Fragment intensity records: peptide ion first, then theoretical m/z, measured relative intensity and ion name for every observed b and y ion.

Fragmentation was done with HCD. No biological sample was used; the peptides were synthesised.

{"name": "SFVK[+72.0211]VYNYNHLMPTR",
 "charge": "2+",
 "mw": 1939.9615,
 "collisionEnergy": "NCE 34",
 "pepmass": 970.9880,
 "msms": [[175.119,27,"y1"],[235.108,51,"b2"],[334.176,18,"b3"],[373.219,57,"y3"],[504.260,36,"y4"],[534.292,23,"b4"],[617.344,16,"y5"],[633.361,5,"b5"],[754.403,18,"y6"],[796.424,3,"b6"],[868.446,15,"y7"],[1031.509,18,"y8"],[1073.530,4,"b8"],[1145.552,41,"y9"],[1308.615,100,"y10"],[1324.632,5,"b10"],[1407.684,55,"y11"],[1437.716,4,"b11"],[1607.800,27,"y12"]]}

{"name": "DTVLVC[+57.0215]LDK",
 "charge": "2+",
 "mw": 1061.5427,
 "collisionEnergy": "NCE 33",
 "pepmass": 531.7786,
 "msms": [[147.113,34,"y1"],[217.082,41,"b2"],[262.140,18,"y2"],[316.150,21,"b3"],[375.224,20,"y3"],[429.234,5,"b4"],[535.254,52,"y4"],[634.323,72,"y5"],[747.407,100,"y6"],[846.475,48,"y7"]]}

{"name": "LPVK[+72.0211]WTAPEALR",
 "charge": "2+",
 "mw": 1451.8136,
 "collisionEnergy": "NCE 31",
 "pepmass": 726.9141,
 "msms": [[175.119,19,"y1"],[211.144,49,"b2"],[288.203,7,"y2"],[310.213,18,"b3"],[328.690,1,"y6^2+"],[359.240,18,"y3"],[483.276,1,"b8^2+"],[510.329,29,"b4"],[572.311,7,"y9^2+"],[583.316,10,"b10^2+"],[585.336,39,"y5"],[621.846,2,"y10^2+"],[639.858,1,"b11^2+"],[656.373,31,"y6"],[670.372,41,"y11^2+"],[696.408,7,"b5"],[757.420,75,"y7"],[797.456,4,"b6"],[868.493,5,"b7"],[943.500,100,"y8"],[1094.588,2,"b9"],[1143.616,56,"y9"],[1165.625,1,"b10"],[1242.684,25,"y10"],[1339.737,3,"y11"]]}

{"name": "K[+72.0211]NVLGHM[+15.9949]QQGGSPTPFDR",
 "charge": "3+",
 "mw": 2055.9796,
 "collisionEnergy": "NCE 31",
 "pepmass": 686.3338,
 "msms": [[175.119,94,"y1"],[207.621,1,"b3^2+"],[219.111,3,"y3^2+"],[315.166,100,"b2"],[366.687,8,"y6^2+"],[414.235,71,"b3"],[434.721,10,"b7^2+"],[437.214,4,"y3"],[527.319,2,"b4"],[534.267,42,"y4"],[584.340,5,"b5"],[619.801,10,"b11^2+"],[635.315,8,"y5"],[668.801,6,"y12^2+"],[721.399,1,"b6"],[732.367,70,"y6"],[737.331,8,"y13^2+"],[765.841,31,"y14^2+"],[819.400,25,"y7"],[822.383,11,"y15^2+"],[871.918,4,"y16^2+"],[876.421,18,"y8"],[884.428,49,"b16^2+"],[933.442,37,"y9"],[1061.501,8,"y10"],[1189.560,4,"y11"],[1238.595,2,"b11"],[1325.627,2,"b12"],[1336.595,6,"y12"]]}

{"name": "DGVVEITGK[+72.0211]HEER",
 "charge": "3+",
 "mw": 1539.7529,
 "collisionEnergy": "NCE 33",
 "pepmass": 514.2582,
 "msms": [[173.056,21,"b2"],[175.119,27,"y1"],[272.124,48,"b3"],[285.635,3,"y4^2+"],[304.162,23,"y2"],[371.193,3,"b4"],[385.693,6,"y5^2+"],[414.204,21,"y6^2+"],[433.204,18,"y3"],[464.728,61,"y7^2+"],[521.270,47,"y8^2+"],[570.263,44,"y4"],[585.791,34,"y9^2+"],[635.325,38,"y10^2+"],[770.379,11,"y5"],[771.388,4,"b8"],[827.401,64,"y6"],[928.448,100,"y7"],[1041.532,36,"y8"],[1170.575,10,"y9"]]}